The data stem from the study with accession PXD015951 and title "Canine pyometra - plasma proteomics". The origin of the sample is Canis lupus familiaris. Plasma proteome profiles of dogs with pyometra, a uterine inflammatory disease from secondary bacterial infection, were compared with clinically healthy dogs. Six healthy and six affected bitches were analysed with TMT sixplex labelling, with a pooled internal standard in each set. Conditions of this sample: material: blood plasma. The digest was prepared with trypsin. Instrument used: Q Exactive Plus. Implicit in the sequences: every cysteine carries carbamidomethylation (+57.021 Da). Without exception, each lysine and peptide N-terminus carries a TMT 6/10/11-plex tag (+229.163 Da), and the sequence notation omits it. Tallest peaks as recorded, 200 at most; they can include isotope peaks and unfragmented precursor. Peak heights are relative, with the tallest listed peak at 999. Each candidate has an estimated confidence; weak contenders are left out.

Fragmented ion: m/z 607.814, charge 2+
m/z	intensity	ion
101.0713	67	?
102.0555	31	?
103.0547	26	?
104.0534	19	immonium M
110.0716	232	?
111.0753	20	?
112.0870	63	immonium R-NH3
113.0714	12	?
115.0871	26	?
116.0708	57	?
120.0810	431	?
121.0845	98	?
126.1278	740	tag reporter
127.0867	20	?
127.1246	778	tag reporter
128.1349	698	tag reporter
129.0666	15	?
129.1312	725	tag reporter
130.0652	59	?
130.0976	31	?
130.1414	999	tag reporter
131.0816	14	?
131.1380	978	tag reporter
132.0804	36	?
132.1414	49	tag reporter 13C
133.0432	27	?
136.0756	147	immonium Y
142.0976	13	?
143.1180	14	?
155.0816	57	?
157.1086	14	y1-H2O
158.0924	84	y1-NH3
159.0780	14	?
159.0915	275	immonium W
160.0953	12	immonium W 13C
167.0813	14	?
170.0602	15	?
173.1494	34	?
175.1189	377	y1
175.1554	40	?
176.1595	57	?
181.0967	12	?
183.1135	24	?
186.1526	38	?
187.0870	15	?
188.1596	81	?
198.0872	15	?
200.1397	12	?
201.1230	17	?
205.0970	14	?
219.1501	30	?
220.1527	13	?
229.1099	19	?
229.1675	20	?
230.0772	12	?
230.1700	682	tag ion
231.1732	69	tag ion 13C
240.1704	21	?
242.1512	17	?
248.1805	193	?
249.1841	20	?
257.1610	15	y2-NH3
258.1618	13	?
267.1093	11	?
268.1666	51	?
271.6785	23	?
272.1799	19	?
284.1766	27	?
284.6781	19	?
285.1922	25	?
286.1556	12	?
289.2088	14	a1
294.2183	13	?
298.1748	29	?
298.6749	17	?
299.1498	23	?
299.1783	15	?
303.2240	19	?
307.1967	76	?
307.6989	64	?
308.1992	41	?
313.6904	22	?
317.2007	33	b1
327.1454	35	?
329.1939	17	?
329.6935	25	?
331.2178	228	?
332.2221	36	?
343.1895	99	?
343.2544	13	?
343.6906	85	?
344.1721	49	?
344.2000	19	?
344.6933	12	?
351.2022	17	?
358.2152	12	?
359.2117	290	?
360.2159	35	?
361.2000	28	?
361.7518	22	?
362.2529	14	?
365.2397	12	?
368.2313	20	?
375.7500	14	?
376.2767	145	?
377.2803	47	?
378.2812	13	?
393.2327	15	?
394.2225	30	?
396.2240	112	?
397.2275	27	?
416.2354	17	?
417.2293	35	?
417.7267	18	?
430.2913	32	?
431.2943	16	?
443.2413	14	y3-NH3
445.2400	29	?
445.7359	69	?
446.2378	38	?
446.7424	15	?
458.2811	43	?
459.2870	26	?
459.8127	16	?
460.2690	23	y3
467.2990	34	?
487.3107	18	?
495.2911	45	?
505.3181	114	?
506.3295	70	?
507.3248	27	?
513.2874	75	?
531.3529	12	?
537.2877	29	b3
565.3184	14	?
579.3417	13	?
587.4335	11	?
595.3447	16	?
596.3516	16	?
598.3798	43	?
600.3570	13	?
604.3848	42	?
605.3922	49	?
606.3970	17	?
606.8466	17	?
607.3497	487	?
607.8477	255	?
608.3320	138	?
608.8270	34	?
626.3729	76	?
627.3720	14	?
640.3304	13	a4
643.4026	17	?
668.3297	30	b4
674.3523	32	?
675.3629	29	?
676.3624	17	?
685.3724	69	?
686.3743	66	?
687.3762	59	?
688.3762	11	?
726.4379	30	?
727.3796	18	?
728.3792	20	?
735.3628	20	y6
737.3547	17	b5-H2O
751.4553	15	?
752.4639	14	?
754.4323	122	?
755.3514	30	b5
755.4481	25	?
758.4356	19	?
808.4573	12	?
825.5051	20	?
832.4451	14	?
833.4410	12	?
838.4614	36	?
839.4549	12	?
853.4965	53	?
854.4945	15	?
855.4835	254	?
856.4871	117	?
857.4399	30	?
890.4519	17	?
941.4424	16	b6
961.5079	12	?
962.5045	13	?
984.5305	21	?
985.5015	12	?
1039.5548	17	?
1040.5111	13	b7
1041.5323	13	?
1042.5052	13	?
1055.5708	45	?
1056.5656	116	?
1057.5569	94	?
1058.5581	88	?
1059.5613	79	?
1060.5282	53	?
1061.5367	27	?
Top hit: SYGMSWVR
Reliability: medium, 75%
Competing matches: none